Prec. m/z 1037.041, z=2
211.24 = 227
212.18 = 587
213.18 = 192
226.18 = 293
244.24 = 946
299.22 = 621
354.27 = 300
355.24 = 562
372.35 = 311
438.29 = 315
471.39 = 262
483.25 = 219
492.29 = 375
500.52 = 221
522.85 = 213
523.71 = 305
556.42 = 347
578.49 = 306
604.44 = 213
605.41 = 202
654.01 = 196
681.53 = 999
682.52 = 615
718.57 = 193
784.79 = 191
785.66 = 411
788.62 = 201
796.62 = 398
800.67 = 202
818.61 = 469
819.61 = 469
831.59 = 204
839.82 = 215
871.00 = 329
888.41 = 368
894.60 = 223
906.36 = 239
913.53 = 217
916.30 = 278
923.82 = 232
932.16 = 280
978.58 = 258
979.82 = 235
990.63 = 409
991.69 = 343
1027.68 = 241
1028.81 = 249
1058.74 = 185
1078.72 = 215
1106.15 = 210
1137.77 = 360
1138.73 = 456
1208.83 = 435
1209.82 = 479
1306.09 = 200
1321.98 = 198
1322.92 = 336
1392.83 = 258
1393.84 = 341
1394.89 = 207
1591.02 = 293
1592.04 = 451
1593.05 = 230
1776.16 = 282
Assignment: PNSPSPTALAFGDHPIVQPK (0.99)
Molecular formula: C94H145N25O28
Protein match: Serine/threonine-protein kinase tousled-like 1 (TLK1, Q9UKI8)
Observed mass: 2072.067 Da
Residues the ladder does not order: P1-N2, P6-T7, G12-D13, P15-I16, P19-K20
Ions assigned: 244.24 is y(2), 372.35 is y(3), 471.39 is y(4), 681.53 is y(6), 818.61 is y(7), 990.63 is y(9), 1137.77 is y(10), 1208.83 is y(11), 1321.98 is y(12), 1392.83 is y(13), 1591.02 is y(15), 839.82 is y(16)++, 888.41 is y(17)++, 212.18 is b(2), 299.22 is b(3), 483.25 is b(5), 226.18 is y(2)-H2O, 354.27 is y(3)-H2O, 800.67 is y(7)-H2O

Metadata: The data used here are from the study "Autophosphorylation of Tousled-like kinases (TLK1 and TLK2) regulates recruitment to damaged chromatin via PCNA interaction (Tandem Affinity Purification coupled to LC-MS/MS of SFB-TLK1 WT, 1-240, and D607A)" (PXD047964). In terms of species, the sample is from Homo sapiens. Sample conditions: strain: HEK293T; material: cells; treatment: tandem affinity purification with SFB-TLK1 bait; extract: streptavidin and S-protein affinity purified complexes. Protein digestion was performed with trypsin. Analysis was carried out on Orbitrap Fusion Lumos. MS2 resolution: low (0.5 m/z tolerance).